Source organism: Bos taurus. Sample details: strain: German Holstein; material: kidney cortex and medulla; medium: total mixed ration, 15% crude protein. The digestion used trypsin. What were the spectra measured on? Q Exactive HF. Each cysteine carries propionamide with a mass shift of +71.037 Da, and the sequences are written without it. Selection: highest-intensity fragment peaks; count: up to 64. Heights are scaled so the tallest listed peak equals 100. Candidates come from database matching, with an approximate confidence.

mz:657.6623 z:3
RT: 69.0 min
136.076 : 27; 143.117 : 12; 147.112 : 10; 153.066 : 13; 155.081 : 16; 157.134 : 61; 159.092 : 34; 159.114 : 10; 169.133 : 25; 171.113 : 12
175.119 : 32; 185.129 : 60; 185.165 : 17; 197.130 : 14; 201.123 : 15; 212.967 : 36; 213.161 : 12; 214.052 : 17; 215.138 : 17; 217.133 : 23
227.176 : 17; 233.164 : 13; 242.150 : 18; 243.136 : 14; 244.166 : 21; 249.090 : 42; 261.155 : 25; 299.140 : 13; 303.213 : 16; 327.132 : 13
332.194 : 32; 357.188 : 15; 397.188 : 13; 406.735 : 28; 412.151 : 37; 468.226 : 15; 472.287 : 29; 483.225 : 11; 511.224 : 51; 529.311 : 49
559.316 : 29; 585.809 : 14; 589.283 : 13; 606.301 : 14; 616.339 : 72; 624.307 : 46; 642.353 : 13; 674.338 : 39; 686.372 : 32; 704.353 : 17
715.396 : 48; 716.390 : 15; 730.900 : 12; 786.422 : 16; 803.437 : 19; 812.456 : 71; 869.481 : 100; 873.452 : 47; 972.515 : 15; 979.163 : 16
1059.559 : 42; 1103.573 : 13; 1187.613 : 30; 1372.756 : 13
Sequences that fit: {"TM(ox)YVIPFSM(ox)GPVGSPLSR": "99%"}
Intensity explained: 46% | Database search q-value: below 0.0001 | Protein: Phosphoenolpyruvate carboxykinase [GTP], mitochondrial (PCK2, F1MDS3) | Position in protein: 156-173 | Precursor neutral mass: 1969.965 Da
Assignments:
136.076 → imm Y
155.081 → internal-GP
169.133 → internal-PV-CO
175.119 → y1
185.165 → internal-VI-CO
197.130 → internal-PV
201.123 → internal-LS
213.161 → internal-VI
249.090 → b2
406.735 → y8++
412.151 → b3
472.287 → y4
483.225 → a4
511.224 → b4
559.316 → y5
606.301 → b5-H2O
616.339 → y6
624.307 → b5
674.338 → y13++
715.396 → y7
812.456 → y8
869.481 → y9
Another precursor seems to contribute: LAEWVAIQSVSAWPEKR (3+, m/z 657.35): b2 185.129, y2 303.213, y4 529.311, y6 786.422, y7 873.452, y9 1059.559, y10 1187.613